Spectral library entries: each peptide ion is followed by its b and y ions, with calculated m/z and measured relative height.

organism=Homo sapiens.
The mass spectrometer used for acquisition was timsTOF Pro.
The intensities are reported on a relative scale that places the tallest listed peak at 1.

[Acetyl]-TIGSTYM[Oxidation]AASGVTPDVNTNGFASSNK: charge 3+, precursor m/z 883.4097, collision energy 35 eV
520.244 <0.05> [y10(2+)]
726.342 <0.03> [y14(2+)]
883.387 <0.08> [b8]
883.421 <1.00> [y18(2+)]
1196.540 <0.13> [y24(2+)]
1253.082 <0.13> [y25(2+)]
1350.628 <0.08> [y13]
1451.676 <0.06> [y14]

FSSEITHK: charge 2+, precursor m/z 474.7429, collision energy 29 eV
385.219 <0.76> [y3]
498.303 <0.17> [y4]
627.346 <1.00> [y5]
714.378 <0.17> [y6]
801.410 <1.00> [y7]

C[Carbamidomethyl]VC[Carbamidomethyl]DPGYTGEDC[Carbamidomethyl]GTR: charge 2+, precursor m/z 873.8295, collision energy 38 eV
260.106 <0.63> [b2]
493.219 <1.00> [y4]
535.164 <0.21> [b4]
608.246 <0.50> [y5]
632.217 <0.50> [b5]
689.238 <0.59> [b6]
794.310 <0.55> [y7]
852.302 <0.68> [b7]
895.357 <0.54> [y8]
953.349 <0.19> [b8]
1058.421 <0.43> [y9]
1115.442 <0.67> [y10]
1212.495 <0.33> [y11]
1327.522 <0.09> [y12]
1487.553 <0.39> [y13]

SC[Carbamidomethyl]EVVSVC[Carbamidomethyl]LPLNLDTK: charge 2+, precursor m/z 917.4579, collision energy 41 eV
248.160 <0.71> [y2]
377.113 <0.73> [b3]
476.181 <0.61> [b4]
575.249 <1.00> [b5]
662.281 <0.89> [b6]
703.398 <0.60> [y6]
800.451 <0.52> [y7]
913.535 <0.50> [y8]
1073.566 <0.44> [y9]
1172.634 <0.47> [y10]
1259.666 <0.59> [y11]
1358.735 <0.66> [y12]

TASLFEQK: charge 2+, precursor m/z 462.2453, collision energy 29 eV
373.208 <0.34> [b4]
404.214 <0.13> [y3]
551.282 <0.24> [y4]
664.366 <0.55> [y5]
751.398 <1.00> [y6]
822.436 <0.28> [y7]

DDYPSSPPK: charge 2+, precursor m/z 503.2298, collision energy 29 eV
341.218 <0.49> [y3]
428.250 <1.00> [y4]
515.282 <0.33> [y5]
612.335 <0.86> [y6]
775.398 <0.96> [y7]

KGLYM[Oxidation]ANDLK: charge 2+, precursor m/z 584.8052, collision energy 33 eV
260.197 <0.73> [y2]
375.224 <0.78> [y3]
462.271 <0.96> [b4]
489.267 <0.46> [y4]
560.304 <1.00> [y5]
680.344 <0.38> [b6]
707.339 <0.94> [y6]
794.387 <0.81> [b7]
870.403 <0.78> [y7]
909.413 <0.68> [b8]
1040.508 <0.41> [y9]